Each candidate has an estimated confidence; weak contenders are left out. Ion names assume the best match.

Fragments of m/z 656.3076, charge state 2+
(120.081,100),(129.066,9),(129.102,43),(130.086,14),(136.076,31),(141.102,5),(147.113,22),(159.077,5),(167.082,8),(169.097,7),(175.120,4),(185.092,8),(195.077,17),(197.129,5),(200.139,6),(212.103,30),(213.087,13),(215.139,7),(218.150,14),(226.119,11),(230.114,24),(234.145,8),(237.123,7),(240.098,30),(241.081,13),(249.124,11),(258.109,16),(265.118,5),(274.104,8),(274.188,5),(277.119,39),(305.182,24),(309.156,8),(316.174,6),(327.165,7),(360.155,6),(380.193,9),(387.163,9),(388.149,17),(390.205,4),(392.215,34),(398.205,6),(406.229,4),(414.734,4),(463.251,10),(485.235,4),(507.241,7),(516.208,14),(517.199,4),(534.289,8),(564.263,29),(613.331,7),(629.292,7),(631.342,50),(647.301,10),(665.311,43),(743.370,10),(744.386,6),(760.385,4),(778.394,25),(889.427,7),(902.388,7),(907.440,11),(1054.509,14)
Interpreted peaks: 120.081 imm(F), 129.102 y1-18, 130.086 y1-17, 147.113 y1, 159.077 internal TG, 197.129 internal LT-18, 200.139 y2-18, 215.139 internal LT, 218.150 y2, 230.114 a2, 240.098 b2-18, 241.081 b2-17, 249.124 internal EF-28, 258.109 b2, 274.104 internal TGD, 277.119 internal EF, 305.182 y3, 387.163 b3-18, 388.149 b3-17, 390.205 internal FEL, 392.215 y4, 507.241 y5, 516.208 b4-18, 564.263 y6, 629.292 b5-18, 647.301 b5, 665.311 y7, 760.385 y8-18, 778.394 y8, 889.427 y9-18, 902.388 b8-18, 907.440 y9, 1054.509 y10
Ranked matches:
1) QEFELTGDSSAK, probability 99%
Modifications: none
Calculated monoisotopic mass: 1310.5990 Da
Precursor mass error: +1.2 ppm
Cleavages seen: 10 of 11
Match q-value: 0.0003
Source protein: Methyl-accepting chemotaxis domain protein (TDE_0169, Q73RC1)
Protein positions: 121-132
Organism: Treponema denticola
Precursor neutral mass: 1310.601 Da
Residues the ladder does not order: Q1-E2

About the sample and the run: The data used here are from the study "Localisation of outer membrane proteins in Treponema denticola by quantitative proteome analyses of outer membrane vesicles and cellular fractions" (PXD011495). The material is from Treponema denticola ATCC 35405. The sample: strain: ATCC 35405. The peptides result from digestion with trypsin. The fragmentation method was HCD, and the measurements were made on Q Exactive.